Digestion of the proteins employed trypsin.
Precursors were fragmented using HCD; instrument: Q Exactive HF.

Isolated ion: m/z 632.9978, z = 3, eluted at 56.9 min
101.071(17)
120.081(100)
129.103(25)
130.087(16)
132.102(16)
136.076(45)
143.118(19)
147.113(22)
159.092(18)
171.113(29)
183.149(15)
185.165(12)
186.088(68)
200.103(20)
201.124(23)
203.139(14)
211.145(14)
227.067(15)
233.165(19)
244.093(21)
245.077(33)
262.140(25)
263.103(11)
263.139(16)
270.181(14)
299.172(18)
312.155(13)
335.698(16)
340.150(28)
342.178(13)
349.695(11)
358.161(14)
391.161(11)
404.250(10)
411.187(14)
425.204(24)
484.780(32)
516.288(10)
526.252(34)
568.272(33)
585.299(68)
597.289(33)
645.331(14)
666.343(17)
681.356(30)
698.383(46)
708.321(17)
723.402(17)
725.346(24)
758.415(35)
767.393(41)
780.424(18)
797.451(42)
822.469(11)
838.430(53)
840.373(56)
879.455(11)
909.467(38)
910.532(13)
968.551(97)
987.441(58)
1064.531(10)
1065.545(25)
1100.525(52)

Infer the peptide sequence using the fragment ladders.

Precursor m/z 632.9978 at 3+ works out to 1895.972 Da neutral mass.

y-ion ladder, read starting at the C-terminus, from H2O plus a proton (19.018):
y1 147.113: +128.095 = K
y2 262.140: +115.027 = D
y3 425.204: +163.064 = Y
y4 526.252: +101.048 = T
y5 597.289: +71.037 = A
y6 725.346: +128.057 = Q
y7 840.373: +115.027 = D
y8 987.441: +147.068 = F
y9 1100.525: +113.084 = L/I
From the last y ion to the intact peptide (MH+): 796.45 = a gap, not read here

The b ladder begins at 1.007 (a proton) and is read from the N-terminus:
b(n) 585.299: +584.292 = a gap, not read here
b(n) 698.383: +113.084 = L/I
b(n) 797.451: +99.068 = V
b(n) 910.532: +113.081 = L/I

What the steps support is <gap 584.292>LVLFDQATYDK; they leave the rest open. Any L could be I.

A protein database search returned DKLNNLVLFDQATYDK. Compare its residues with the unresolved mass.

Gap 584.292 -> DKLNN (584.292)
The whole peptide comes to 1895.963 Da, against 1895.972 measured.

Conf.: secure, 99%
Fragment ions: {"Q immonium": 101.071, "F immonium": 120.081, "y1-H2O+": 129.103, "y1-NH3+": 130.087, "Y immonium": 136.076, "y1+": 147.113, "internal-QA": 200.103, "internal-DQ": 244.093, "y2+": 262.140, "internal-FD": 263.103, "internal-LNN": 342.178, "b6++": 349.695, "internal-FDQ": 391.161, "y3+": 425.204, "y4+": 526.252, "b5-NH3+": 568.272, "b5+": 585.299, "y5+": 597.289, "b6-NH3+": 681.356, "b6+": 698.383, "y6-NH3+": 708.321, "y6+": 725.346, "b7-NH3+": 780.424, "b7+": 797.451, "y7+": 840.373, "b8+": 910.532, "y8+": 987.441, "y9+": 1100.525}
Looks chimeric with: EDLAATFDSLGK (2+, m/z 633.82): b2+ 245.077, b3+ 358.161, y4+ 404.250, y6+ 666.343, y7+ 767.393, y8+ 838.430, y9+ 909.467